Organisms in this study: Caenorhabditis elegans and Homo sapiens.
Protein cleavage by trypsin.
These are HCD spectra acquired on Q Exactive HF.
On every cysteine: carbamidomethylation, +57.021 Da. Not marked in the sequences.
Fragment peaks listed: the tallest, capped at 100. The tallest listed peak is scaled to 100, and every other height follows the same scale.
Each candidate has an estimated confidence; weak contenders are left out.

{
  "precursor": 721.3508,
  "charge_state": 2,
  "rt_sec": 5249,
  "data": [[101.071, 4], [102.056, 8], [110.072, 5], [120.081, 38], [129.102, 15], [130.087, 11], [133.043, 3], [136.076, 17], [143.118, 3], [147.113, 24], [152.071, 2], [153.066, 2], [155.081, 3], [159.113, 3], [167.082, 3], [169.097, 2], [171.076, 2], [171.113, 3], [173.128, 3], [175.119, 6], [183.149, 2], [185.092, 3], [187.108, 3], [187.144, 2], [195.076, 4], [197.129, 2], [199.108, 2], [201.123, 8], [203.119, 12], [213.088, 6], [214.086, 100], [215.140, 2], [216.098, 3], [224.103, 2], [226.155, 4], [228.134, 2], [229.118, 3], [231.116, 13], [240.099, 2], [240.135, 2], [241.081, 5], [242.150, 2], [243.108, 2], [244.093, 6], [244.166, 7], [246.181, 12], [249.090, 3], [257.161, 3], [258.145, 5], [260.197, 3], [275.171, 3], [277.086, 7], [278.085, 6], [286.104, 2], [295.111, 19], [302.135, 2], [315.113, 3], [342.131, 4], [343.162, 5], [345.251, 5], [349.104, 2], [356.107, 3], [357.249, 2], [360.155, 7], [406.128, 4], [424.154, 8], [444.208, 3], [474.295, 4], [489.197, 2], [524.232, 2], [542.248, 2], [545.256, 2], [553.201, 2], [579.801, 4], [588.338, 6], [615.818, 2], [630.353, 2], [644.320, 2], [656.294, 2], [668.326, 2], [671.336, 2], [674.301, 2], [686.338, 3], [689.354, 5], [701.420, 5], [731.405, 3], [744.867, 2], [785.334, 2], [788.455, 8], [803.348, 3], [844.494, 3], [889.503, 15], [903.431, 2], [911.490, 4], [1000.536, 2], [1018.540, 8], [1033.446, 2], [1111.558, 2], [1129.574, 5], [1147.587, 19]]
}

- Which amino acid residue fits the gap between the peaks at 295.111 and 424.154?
  Delta = 129.043; match: glutamate (E) (residue mass 129.043).

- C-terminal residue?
  K, lysine.

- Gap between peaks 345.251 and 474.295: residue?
  Observed difference: 129.044. Matching residue: glutamate (E). Residue mass: 129.043.

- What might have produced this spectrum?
  FM(ox)EETSLNEVVK
Conf.: firm

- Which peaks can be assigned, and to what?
  147.113 y1, 246.181 y2, 345.251 y3, 474.295 y4, 588.338 y5, 701.420 y6, 788.455 y7, 889.503 y8, 1018.540 y9, 1147.587 y10, 295.111 b2, 424.154 b3, 553.201 b4, 129.102 y1-18, 130.087 y1-17, 1000.536 y9-18, 1129.574 y10-18, 360.155 b3-64, 489.197 b4-64, 1033.446 b9-64, 689.354 precursor-64(2+), 343.162 int(NEV), 406.128 int(M(ox)EE), 444.208 int(SLNE), 102.056 E immonium, 120.081 F immonium

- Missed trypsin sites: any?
  None present.